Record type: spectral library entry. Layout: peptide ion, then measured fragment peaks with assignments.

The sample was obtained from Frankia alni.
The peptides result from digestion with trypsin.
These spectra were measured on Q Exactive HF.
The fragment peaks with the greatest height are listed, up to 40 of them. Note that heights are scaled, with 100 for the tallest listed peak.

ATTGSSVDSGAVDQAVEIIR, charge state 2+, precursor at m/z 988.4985
138.055 5
175.119 19 y1
185.165 22
204.086 7
213.159 49
270.108 14
284.197 100
288.201 6 y2
355.268 16
369.177 4
383.262 5
401.287 5 y3
463.212 5
469.207 5
487.214 5 b6-H2O
530.329 18 y4
569.295 5
586.281 5 b7-H2O
619.303 13
797.373 24
828.491 13 y7
847.410 5
943.510 28 y8
970.518 13
975.453 16
1042.581 16 y9
1043.600 6
1071.546 6
1113.610 4 y10
1170.648 23 y11
1171.636 13
1225.565 14
1257.675 30 y12
1305.152 20
1372.705 51 y13
1471.769 16 y14
1496.651 5
1558.815 12 y15
1576.711 7
1593.737 65
Match confidence: 99%